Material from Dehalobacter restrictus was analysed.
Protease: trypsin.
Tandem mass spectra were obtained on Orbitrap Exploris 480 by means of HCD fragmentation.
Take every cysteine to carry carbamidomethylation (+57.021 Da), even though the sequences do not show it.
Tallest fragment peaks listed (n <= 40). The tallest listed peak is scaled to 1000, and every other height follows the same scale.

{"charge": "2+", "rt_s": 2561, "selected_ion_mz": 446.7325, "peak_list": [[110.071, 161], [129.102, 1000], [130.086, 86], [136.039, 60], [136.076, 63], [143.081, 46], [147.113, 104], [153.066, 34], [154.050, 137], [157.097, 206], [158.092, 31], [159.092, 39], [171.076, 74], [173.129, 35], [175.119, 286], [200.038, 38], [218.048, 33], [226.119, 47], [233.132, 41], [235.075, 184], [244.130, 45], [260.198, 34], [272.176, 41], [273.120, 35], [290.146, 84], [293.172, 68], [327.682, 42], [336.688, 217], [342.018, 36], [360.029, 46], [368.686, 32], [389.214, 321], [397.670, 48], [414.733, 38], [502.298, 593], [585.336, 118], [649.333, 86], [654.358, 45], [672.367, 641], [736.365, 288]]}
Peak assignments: 175.119 y1, 290.146 y2, 389.214 y3, 502.298 y4, 649.333 y5, 736.365 y6, 368.686 y6²⁺, 157.097 b2, 244.130 b3, 158.092 y1-NH3, 273.120 y2-NH3, 585.336 y5-CH4SO, 672.367 y6-CH4SO, 336.688 y6-CH4SO²⁺, 226.119 b3-H2O, 129.102 a2, 414.733 p-CH4SO²⁺, 235.075 internal SM[+15.9949]
Match: GVSM[+15.9949]IVDR (99%)
Theoretical neutral mass: 891.4484 Da | Share of listed intensity explained: 76% | Bond coverage: 6 of 7 | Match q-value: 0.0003 | From protein: Elongation factor G (fusA, A0A857DG05) | Organism: Dehalobacter restrictus | Residues the ladder does not order: G1-V2